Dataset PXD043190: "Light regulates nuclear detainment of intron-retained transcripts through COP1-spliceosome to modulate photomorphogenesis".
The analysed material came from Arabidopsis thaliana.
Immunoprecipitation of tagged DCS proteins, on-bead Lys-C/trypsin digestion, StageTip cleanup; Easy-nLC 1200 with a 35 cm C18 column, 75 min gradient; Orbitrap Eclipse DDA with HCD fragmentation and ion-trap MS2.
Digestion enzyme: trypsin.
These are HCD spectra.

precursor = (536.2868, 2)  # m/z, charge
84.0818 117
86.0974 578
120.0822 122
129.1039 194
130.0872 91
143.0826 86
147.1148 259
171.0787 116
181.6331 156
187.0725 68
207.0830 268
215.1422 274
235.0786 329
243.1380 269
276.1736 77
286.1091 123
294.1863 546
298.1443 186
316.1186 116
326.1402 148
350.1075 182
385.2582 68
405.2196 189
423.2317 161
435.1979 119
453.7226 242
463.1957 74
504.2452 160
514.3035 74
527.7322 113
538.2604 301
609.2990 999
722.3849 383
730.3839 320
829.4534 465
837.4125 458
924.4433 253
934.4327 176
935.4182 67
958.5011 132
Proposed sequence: IEVSEEPLR 99%
Modifications: none | Elemental formula: C46H78N12O17 | Precursor error: -1.6 ppm | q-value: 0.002 | Measured neutral mass: 1070.559 Da | Residues whose order the peaks leave open: S4-E5, P7-R9
Peak assignments: {"86.0974": "imm(L/I)", "215.1422": "a2", "243.1380": "b2", "385.2582": "y3", "514.3035": "y4", "730.3839": "y6", "829.4534": "y7", "958.5011": "y8"}